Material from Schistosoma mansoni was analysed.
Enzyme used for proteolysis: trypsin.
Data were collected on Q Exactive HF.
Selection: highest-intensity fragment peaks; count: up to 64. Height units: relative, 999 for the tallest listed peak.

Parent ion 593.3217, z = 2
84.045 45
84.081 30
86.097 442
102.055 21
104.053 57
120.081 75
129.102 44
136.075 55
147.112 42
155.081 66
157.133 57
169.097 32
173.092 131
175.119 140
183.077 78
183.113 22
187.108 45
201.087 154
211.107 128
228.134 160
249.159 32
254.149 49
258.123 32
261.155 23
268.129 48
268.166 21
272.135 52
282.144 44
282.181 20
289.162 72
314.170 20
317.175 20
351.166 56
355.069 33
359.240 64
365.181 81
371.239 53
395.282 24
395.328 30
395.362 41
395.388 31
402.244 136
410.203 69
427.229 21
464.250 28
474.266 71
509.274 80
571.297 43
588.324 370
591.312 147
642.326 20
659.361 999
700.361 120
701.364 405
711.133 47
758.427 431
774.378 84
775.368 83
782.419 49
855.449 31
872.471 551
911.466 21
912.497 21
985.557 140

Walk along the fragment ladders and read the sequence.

A neutral mass of 1184.629 Da follows from the precursor at m/z 593.3217 with charge 2+.

The y-ion series, read from the C-terminus, with a start of 19.018 (water plus a proton):
y1 175.119: +156.101 = R
y2 289.162: +114.043 = N
y3 402.244: +113.082 = L/I
y4 588.324: +186.080 = W
y5 659.361: +71.037 = A
y6 758.427: +99.066 = V
y7 872.471: +114.044 = N
y8 985.557: +113.086 = L/I
MH+ exceeds the last y ion by 200.08, corresponding to possibly A + E (order not shown)

From the N-terminus, the b series, with one proton (1.007) as its origin:
b2 201.087: +200.080 = possibly A + E (order not shown)
b3 314.170: +113.083 = L/I

That gives [200.080 Da]LNVAWLNR; these steps do not settle the rest. L = Leu or Ile.

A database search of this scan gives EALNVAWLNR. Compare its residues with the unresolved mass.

The gap of 200.080 is EA, calculated 200.080.
Its calculated mass is 1184.630 Da, and the precursor gives 1184.629.

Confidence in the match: firm
Fragment assignments:
- y1, 175.119
- y2, 289.162
- y3, 402.244
- y4, 588.324
- y5, 659.361
- y6, 758.427
- y7, 872.471
- y8, 985.557
- b2, 201.087
- b3, 314.170
- y2-NH3, 272.135
- y4-NH3, 571.297
- y7-NH3, 855.449
- b2-H2O, 183.077
- b4-H2O, 410.203
- b5-H2O, 509.274
- a1, 102.055
- a2, 173.092
- internal LN, 228.134
- internal AW, 258.123
- E-H2O immonium, 84.045
- L/I immonium, 86.097